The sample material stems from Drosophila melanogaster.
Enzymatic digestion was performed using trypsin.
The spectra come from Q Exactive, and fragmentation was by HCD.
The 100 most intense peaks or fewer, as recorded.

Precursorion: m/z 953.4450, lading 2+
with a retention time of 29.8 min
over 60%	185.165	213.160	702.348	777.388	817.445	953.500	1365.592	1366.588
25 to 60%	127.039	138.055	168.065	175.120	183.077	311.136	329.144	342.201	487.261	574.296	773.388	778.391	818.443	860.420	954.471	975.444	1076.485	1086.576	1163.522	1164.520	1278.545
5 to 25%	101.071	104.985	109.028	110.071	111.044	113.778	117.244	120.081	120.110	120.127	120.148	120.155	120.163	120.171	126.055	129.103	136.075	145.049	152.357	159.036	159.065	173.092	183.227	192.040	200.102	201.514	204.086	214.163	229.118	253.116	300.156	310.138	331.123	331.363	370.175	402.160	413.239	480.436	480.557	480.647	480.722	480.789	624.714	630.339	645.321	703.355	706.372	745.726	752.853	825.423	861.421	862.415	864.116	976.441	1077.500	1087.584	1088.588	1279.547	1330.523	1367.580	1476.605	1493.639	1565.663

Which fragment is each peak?
| m/z | ion |
|---|---|
| 175.120 | y1 |
| 487.261 | y5 |
| 574.296 | y6 |
| 645.321 | y7 |
| 702.348 | y8 |
| 773.388 | y9 |
| 860.420 | y10 |
| 975.444 | y11 |
| 1076.485 | y12 |
| 1163.522 | y13 |
| 1278.545 | y14 |
| 1365.592 | y15 |
| 1493.639 | y16 |
| 213.160 | b2 |
| 342.201 | b3 |
| 413.239 | b4 |
| 1476.605 | y16-NH3 |
| 185.165 | a2 |
| 200.102 | internal AQ |
| 229.118 | internal VE |
| 300.156 | internal VEA |
| 311.136 | internal EAQ-H2O |
| 329.144 | internal EAQ |
| 331.123 | internal QSD |
| 402.160 | internal AQSD |
| 101.071 | Imm-Q |
| 214.163 | b2 iso1 |
| 703.355 | y8 iso1 |
| 861.421 | y10 iso1 |
| 976.441 | y11 iso1 |
| 1164.520 | y13 iso1 |
| 1279.547 | y14 iso1 |
| 1366.588 | y15 iso1 |
| 1367.580 | y15 iso2 |

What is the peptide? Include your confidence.
LVEAQSDSTDSAGASGPGTR (prob. 99%)